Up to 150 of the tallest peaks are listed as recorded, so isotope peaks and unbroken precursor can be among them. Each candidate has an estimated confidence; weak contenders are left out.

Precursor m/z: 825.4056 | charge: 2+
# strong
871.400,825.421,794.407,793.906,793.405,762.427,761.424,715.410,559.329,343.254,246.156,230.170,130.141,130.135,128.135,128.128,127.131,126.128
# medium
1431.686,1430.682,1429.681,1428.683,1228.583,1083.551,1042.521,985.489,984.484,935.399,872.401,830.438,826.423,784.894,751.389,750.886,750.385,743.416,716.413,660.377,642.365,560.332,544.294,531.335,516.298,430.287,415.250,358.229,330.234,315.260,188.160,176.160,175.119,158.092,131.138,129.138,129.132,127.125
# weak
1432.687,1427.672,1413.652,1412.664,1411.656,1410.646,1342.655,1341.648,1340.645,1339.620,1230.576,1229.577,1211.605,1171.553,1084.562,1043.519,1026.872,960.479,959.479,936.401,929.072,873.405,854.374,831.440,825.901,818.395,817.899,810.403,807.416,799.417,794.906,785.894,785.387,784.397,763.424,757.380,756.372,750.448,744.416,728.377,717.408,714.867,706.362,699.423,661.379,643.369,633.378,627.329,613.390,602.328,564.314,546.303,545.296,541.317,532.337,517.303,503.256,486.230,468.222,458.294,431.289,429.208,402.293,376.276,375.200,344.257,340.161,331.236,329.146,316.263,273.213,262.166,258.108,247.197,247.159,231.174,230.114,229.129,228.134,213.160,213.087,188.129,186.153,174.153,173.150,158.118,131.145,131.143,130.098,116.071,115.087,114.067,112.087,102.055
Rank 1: [TMT6plex]-QGEM[Oxidation]EDIVQEAR 99%
Mods: a TMT 6/10/11-plex tag on the N-terminus and oxidation on M4; Elemental formula: C64[13C]4H113N18[15N]O26S; Precursor mass error: +2.2 ppm; Bond coverage: 11 of 11; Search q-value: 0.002; Neutral mass: 1648.797 Da; Cleavage: one end was not made by the enzyme; Order taken from the database: none
Identified fragments:
175.119,y1
246.156,y2
375.200,y3
503.256,y4
602.328,y5
715.410,y6
830.438,y7
959.479,y8
358.229,b1
415.250,b2
544.294,b3
935.399,b6
158.092,y1-NH3
229.129,y2-NH3
486.230,y4-NH3
1042.521,y9-CH4SO
1171.553,y10-CH4SO
1228.583,y11-CH4SO
627.329,b4-CH4SO
756.372,b5-CH4SO
871.400,b6-CH4SO
984.484,b7-CH4SO
1083.551,b8-CH4SO
1211.605,b9-CH4SO
1340.645,b10-CH4SO
330.234,a1
516.298,a3
793.405,precursor-CH4SO²⁺
329.146,internal-QEA
102.055,Imm-E
112.087,Imm-R-NH3
230.170,tag ion
126.128,reporter
127.125,reporter
127.131,reporter
128.128,reporter
128.135,reporter
129.132,reporter
129.138,reporter
130.135,reporter
130.141,reporter
131.138,reporter
131.143,reporter
131.145,reporter
231.174,tag ion iso1
247.159,y2 iso1
331.236,a1 iso1
517.303,a3 iso1
545.296,b3 iso1
546.303,b3 iso2
716.413,y6 iso1
757.380,b5-CH4SO iso1
793.906,precursor-CH4SO²⁺ iso1
794.407,precursor-CH4SO²⁺ iso2
794.906,precursor-CH4SO²⁺ iso3
831.440,y7 iso1
872.401,b6-CH4SO iso1
873.405,b6-CH4SO iso2
936.401,b6 iso1
960.479,y8 iso1
985.489,b7-CH4SO iso1
1043.519,y9-CH4SO iso1
1084.562,b8-CH4SO iso1
1229.577,y11-CH4SO iso1
1230.576,y11-CH4SO iso2
1341.648,b10-CH4SO iso1
1342.655,b10-CH4SO iso2

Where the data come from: The sample originates from Mus musculus. Proteins were proteolysed with trypsin. MS/MS on Q Exactive, fragmentation by HCD.